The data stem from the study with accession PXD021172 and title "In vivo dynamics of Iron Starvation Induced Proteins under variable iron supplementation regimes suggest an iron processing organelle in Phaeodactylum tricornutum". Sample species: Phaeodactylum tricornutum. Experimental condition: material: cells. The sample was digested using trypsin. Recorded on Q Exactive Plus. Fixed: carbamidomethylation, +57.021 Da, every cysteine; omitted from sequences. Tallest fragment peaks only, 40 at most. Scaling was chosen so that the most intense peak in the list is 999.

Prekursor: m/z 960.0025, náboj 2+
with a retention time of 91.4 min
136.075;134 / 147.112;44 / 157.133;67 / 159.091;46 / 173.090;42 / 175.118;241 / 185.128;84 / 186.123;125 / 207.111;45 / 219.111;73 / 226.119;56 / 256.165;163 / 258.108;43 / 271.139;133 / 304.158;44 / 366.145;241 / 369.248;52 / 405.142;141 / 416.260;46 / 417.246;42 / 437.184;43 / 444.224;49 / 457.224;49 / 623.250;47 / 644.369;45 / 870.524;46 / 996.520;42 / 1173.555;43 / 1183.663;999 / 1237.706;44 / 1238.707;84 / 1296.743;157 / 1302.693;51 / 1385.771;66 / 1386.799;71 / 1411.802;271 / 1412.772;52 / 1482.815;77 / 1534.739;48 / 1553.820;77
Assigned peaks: y1 (175.118); b2 (219.111); int. AAD (258.108); y2 (304.158); b3 (366.145); int. M[Oxidation]AAD (405.142); y3 (417.246); b4 (437.184); b5-CH4SO (444.224); b6 (623.250); y5 (644.369); y7 (870.524); y10 (1183.663); y11 (1296.743); y13 (1482.815)
ID: AFM[Oxidation]AADLPSELINLLER (prob. 99%)
PTMs: oxidation on M3 | Elemental formula: C85H139N21O27S | Mass error: +1.8 ppm | Intensity explained: 54% | Bond coverage: 10 of 16 | Protein's organism: Phaeodactylum tricornutum | Residues the ladder does not order: A1-F2, A5-D6, P8-E10, N13-L14